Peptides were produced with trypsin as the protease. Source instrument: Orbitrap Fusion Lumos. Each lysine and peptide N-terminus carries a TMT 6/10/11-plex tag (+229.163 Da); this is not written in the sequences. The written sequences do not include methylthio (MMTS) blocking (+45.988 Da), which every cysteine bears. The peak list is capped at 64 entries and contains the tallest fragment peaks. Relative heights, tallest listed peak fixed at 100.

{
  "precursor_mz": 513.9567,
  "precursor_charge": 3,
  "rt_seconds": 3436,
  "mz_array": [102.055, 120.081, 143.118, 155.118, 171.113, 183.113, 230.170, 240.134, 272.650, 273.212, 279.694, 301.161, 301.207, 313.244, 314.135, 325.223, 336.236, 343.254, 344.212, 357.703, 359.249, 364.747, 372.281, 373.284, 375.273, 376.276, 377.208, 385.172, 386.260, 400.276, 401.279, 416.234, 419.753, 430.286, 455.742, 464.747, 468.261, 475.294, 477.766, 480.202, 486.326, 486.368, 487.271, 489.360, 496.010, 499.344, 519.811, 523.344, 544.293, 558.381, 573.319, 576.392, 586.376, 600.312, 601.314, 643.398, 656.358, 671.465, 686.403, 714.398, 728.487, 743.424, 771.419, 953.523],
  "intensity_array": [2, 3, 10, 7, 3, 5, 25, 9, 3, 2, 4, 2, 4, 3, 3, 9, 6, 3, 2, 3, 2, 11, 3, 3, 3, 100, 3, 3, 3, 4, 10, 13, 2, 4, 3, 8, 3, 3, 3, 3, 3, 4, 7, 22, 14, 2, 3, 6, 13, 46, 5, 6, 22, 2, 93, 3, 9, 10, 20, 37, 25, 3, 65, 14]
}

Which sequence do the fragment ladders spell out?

The precursor appears at m/z 513.9567 with charge 3+; its neutral mass is 1538.848 Da.

For the y series, read from the C-terminus and start from water plus a proton (19.018):
y1 376.276: +357.258 = K(+229.16)
y2 489.360: +113.084 = L/I
y3 656.358: +166.998 = S(+79.97)
Difference between MH+ and the last y ion: 883.50 = an unresolved gap

b series read N-terminus first; origin at a proton (1.007):
b1 301.207: +300.200 = A with the terminal +229.16
b2 416.234: +115.027 = D
b3 487.271: +71.037 = A
b4 544.293: +57.022 = G
b5 601.314: +57.021 = G
b6 714.398: +113.084 = L/I
b7 771.419: +57.021 = G

The complement of y 656.358 lies 113.09 from b 771.419: L/I

The matched sequence, ADAGGLGIS(ph)IK, has a theoretical mass of 1538.848 Da. These steps cannot tell L from I.

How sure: 0.99
Peak annotations:
376.28	y1
601.31	b5
771.42	b7
558.38	y3-H3PO4
714.40	b6
230.17	intact tag
728.49	y5-H3PO4
489.36	y2
686.40	a6
953.52	b9-H3PO4
416.23	b2
544.29	b4
364.75	y5-H3PO4²⁺
143.12	internal GL-CO
671.47	y4-H3PO4
656.36	y3
487.27	b3
336.24	y4-H3PO4²⁺
573.32	a5
301.21	b1
279.69	y3-H3PO4²⁺
171.11	internal GL
743.42	a7
359.25	y1-NH3
273.21	a1